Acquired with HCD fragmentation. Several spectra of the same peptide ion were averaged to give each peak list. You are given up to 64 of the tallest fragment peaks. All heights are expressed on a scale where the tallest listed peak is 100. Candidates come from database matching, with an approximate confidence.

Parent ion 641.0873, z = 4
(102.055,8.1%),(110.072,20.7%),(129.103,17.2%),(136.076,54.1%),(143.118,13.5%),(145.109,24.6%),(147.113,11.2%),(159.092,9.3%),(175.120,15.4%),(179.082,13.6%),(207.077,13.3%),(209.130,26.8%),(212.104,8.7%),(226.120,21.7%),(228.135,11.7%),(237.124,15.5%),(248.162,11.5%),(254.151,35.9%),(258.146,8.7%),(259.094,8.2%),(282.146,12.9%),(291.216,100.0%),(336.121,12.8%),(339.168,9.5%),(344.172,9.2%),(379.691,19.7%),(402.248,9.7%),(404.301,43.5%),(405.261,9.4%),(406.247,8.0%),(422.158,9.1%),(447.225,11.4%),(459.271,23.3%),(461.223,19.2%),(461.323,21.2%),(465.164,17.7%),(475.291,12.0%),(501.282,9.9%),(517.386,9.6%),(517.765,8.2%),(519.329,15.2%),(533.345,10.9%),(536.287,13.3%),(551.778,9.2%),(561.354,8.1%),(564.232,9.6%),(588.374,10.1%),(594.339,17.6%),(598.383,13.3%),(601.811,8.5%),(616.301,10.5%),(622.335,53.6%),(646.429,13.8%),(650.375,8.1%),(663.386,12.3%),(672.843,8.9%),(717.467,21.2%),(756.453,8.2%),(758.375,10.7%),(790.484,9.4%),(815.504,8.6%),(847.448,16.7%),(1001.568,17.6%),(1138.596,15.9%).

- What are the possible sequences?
  (itraq4)-TGVGYPQLSAVIEC(cam)ADSAHGLK(itraq4) - confident

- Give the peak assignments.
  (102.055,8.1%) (immonium E),(110.072,20.7%) (immonium H),(129.103,17.2%) (?),(136.076,54.1%) (immonium Y),(143.118,13.5%) (?),(145.109,24.6%) (cleaved tag),(147.113,11.2%) (?),(159.092,9.3%) (?),(175.120,15.4%) (?),(179.082,13.6%) (?),(207.077,13.3%) (?),(209.130,26.8%) (?),(212.104,8.7%) (?),(226.120,21.7%) (?),(228.135,11.7%) (?),(237.124,15.5%) (?),(248.162,11.5%) (?),(254.151,35.9%) (?),(258.146,8.7%) (int(SAV)),(259.094,8.2%) (?),(282.146,12.9%) (?),(291.216,100.0%) (y1),(336.121,12.8%) (?),(339.168,9.5%) (?),(344.172,9.2%) (?),(379.691,19.7%) (?),(402.248,9.7%) (b3),(404.301,43.5%) (y2),(405.261,9.4%) (?),(406.247,8.0%) (?),(422.158,9.1%) (?),(447.225,11.4%) (?),(459.271,23.3%) (b4),(461.223,19.2%) (?),(461.323,21.2%) (y3),(465.164,17.7%) (?),(475.291,12.0%) (?),(501.282,9.9%) (?),(517.386,9.6%) (?),(517.765,8.2%) (?),(519.329,15.2%) (?),(533.345,10.9%) (?),(536.287,13.3%) (?),(551.778,9.2%) (y9^2),(561.354,8.1%) (?),(564.232,9.6%) (?),(588.374,10.1%) (?),(594.339,17.6%) (a5),(598.383,13.3%) (y4),(601.811,8.5%) (?),(616.301,10.5%) (y10^2),(622.335,53.6%) (b5),(646.429,13.8%) (?),(650.375,8.1%) (?),(663.386,12.3%) (?),(672.843,8.9%) (y11^2),(717.467,21.2%) (?),(756.453,8.2%) (y6),(758.375,10.7%) (?),(790.484,9.4%) (?),(815.504,8.6%) (?),(847.448,16.7%) (b7),(1001.568,17.6%) (?),(1138.596,15.9%) (?).